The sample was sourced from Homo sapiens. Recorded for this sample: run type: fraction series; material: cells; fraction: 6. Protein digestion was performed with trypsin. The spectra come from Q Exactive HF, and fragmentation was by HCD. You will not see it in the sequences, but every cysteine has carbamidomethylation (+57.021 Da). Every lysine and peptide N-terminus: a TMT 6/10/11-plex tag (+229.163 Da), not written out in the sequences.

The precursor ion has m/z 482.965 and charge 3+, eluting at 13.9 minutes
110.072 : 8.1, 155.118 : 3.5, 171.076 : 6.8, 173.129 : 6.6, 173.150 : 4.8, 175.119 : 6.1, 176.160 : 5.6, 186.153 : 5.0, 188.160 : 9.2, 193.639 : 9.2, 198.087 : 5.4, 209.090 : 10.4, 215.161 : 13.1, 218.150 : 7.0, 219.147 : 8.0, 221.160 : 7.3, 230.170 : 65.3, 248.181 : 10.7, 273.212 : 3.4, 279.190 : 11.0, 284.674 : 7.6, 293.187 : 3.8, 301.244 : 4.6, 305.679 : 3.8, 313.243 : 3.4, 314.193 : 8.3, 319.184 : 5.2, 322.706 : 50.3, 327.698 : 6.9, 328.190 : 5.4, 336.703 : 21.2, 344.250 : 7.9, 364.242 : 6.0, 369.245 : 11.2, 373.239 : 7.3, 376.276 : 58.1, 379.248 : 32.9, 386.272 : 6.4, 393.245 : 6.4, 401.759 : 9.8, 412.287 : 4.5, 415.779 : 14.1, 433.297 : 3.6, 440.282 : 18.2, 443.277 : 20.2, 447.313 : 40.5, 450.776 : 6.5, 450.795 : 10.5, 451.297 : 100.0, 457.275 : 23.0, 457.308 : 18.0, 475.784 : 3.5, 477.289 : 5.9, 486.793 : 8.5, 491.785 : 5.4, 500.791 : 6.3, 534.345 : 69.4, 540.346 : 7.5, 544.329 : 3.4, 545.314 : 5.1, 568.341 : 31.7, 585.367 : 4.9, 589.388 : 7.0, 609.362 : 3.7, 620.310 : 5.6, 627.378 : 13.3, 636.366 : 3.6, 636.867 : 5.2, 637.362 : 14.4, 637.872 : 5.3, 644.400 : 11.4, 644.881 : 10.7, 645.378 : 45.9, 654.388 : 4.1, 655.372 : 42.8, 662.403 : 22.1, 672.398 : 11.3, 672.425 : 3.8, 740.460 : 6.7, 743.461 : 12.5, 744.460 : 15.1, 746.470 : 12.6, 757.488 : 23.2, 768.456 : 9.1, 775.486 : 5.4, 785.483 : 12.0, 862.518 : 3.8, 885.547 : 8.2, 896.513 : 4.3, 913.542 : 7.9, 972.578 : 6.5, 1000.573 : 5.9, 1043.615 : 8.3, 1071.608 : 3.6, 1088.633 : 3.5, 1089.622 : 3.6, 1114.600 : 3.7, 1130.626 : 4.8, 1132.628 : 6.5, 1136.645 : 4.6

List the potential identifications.
RAQSLQSAK, near certain, 99%

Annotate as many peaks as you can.
- 376.276: y1
- 447.313: y2
- 534.345: y3
- 662.403: y4
- 775.486: y5
- 862.518: y6
- 386.272: b1
- 193.639: b1++
- 457.308: b2
- 585.367: b3
- 293.187: b3++
- 672.398: b4
- 336.703: b4++
- 785.483: b5
- 393.245: b5++
- 913.542: b6
- 457.275: b6++
- 1000.573: b7
- 500.791: b7++
- 1071.608: b8
- 645.378: y4-NH3
- 440.282: b2-NH3
- 568.341: b3-NH3
- 284.674: b3-NH3++
- 654.388: b4-H2O
- 655.372: b4-NH3
- 327.698: b4-H2O++
- 328.190: b4-NH3++
- 768.456: b5-NH3
- 896.513: b6-NH3
- 491.785: b7-H2O++
- 644.400: a4
- 757.488: a5
- 885.547: a6
- 972.578: a7
- 1043.615: a8
- 477.289: parent-NH3+++
- 230.170: tag ion

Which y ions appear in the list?
y1, y2, y3, y4, y5 and y6.

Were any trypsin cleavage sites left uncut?
The peptide has 1, after R1.

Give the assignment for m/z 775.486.
m/z 775.486 is identified as y5, representing the last 5 residues (LQSAK), charge 1+.